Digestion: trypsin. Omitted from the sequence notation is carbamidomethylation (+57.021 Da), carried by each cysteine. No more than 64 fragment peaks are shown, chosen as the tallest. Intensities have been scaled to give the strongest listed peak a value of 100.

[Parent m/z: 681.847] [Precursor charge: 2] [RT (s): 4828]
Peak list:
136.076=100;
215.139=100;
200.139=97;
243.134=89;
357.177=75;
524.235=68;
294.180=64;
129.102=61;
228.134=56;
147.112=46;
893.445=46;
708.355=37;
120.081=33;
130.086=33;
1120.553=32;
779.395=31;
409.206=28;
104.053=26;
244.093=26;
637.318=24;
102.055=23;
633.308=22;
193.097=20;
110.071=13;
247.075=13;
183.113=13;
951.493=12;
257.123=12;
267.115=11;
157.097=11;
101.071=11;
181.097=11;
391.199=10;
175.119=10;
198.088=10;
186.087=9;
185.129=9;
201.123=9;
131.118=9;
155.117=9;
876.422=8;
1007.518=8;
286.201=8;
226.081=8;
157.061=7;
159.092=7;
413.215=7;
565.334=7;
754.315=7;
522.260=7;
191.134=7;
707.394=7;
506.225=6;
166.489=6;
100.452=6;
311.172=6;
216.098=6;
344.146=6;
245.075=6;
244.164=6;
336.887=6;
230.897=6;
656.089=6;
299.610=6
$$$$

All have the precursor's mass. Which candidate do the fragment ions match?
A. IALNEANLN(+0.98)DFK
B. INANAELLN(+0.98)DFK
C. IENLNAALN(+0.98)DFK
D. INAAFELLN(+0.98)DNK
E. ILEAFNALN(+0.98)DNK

Candidate C: IENLNAALN(+0.98)DFK.

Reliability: 99%
Labelled peaks: [(102.06, "immonium E"), (120.08, "immonium F"), (129.10, "y1-18"), (130.09, "y1-17"), (147.11, "y1"), (185.13, "int(AL)"), (186.09, "int(NA)"), (200.14, "int(NL-28)"), (215.14, "a2"), (216.10, "int(EN-28)"), (226.08, "int(EN-18)"), (228.13, "int(NL)"), (243.13, "b2"), (244.09, "int(EN)"), (257.12, "int(NAA)"), (294.18, "y2"), (344.15, "int(LN(+0.98)D)"), (357.18, "b3"), (391.20, "y3-18"), (409.21, "y3"), (413.22, "int(NLNA)"), (506.23, "y4-18"), (524.24, "y4"), (637.32, "y5"), (708.36, "y6"), (779.40, "y7"), (876.42, "y8-17"), (893.45, "y8"), (1120.55, "y10")]